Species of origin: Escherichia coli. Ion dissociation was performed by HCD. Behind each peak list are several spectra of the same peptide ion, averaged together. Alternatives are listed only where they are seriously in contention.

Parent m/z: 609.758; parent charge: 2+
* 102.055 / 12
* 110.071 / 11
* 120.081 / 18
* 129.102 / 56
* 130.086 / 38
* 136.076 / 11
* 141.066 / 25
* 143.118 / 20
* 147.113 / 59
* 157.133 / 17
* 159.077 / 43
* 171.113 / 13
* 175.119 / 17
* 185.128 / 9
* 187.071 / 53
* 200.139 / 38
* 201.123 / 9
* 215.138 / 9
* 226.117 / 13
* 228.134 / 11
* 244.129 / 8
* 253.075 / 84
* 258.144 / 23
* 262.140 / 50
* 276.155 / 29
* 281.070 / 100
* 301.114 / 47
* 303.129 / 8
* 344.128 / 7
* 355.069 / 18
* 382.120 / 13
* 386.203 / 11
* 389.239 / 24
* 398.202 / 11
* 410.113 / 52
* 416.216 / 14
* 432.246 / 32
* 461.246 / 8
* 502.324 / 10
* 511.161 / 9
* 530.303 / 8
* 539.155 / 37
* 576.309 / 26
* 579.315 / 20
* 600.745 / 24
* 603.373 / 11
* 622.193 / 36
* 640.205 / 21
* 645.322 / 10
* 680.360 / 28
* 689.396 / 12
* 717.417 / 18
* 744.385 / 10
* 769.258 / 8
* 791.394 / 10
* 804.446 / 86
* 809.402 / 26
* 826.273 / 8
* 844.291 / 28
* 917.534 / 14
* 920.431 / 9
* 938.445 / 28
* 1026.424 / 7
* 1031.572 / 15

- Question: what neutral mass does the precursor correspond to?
  Computed: 1217.501 Da. Method: (m/z − 1.00728) × 2.

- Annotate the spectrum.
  {"281.07": "b(2)", "253.08": "a(2)", "147.11": "y(1)", "129.10": "y(1)-H2O", "410.11": "b(3)", "262.14": "y(2)", "130.09": "y(1)-NH3", "539.16": "b(4)", "622.19": "b(5)-H2O", "432.25": "y(4)", "680.36": "y(6)", "938.45": "y(8)", "844.29": "b(7)", "809.40": "y(7)", "600.75": "precursor-H2O++", "640.21": "b(5)", "579.32": "y(5)", "143.12": "internal GL-CO", "120.08": "Imm-F", "382.12": "a(3)", "171.11": "internal GL", "102.06": "Imm-E", "110.07": "Imm-H", "791.39": "y(7)-H2O", "920.43": "y(8)-H2O", "511.16": "a(4)", "826.27": "b(7)-H2O", "769.26": "b(6)-H2O", "244.13": "y(2)-H2O"}

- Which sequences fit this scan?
  C[Pyro-carbamidomethyl]HEETFGLDK
Confidence: very strong
Next best: none close

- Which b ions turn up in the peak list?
  b2, b3, b4, b5 and b7.

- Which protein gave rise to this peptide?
  Phosphopentomutase (deoB, P0A6K6), residues 180 to 189.